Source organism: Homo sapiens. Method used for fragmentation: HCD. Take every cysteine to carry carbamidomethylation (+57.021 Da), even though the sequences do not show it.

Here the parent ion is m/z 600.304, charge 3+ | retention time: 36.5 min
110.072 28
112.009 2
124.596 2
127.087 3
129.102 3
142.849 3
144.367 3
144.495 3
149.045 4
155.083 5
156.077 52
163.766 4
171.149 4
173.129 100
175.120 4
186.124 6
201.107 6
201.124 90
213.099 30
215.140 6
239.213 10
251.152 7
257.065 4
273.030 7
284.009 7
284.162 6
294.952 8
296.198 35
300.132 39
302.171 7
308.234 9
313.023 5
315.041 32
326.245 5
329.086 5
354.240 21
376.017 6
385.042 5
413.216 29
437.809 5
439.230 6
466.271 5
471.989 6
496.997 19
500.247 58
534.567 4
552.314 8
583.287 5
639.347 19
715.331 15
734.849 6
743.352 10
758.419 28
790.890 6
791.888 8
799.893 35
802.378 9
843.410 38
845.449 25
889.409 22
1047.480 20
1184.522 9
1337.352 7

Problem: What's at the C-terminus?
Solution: H (histidine).

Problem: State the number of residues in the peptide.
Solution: 18 residues long.

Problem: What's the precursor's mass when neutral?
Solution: With 1.00728 as the proton mass, (m/z − 1.00728) × 3 = 1797.890 Da.

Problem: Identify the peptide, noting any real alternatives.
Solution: ISLTSLHSASSNTSLSGH, 99%

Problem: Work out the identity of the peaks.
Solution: 173.129 (a2) | 201.124 (b2) | 500.247 (y5) | 156.077 (y1) | 300.132 (y3) | 843.410 (y17^2) | 296.198 (b3-18) | 799.893 (y16^2) | 213.099 (y2) | 413.216 (y4) | 110.072 (H immonium) | 889.409 (y9) | 1047.480 (y11) | 715.331 (y7) | 743.352 (y15^2) | 802.378 (y8) | 1184.522 (y12) | 302.171 (internal SLT) | 251.152 (internal LH) | 790.890 (y16-18^2) | 734.849 (y15-17^2) | 284.162 (internal SLT-18) | 215.140 (internal LT) | 439.230 (internal TSLH) | 583.287 (y6-18)

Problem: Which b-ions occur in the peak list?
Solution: b2.

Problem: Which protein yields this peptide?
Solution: SH3KBP1-binding protein 1 (SHKBP1, Q8TBC3), residues 627 to 644.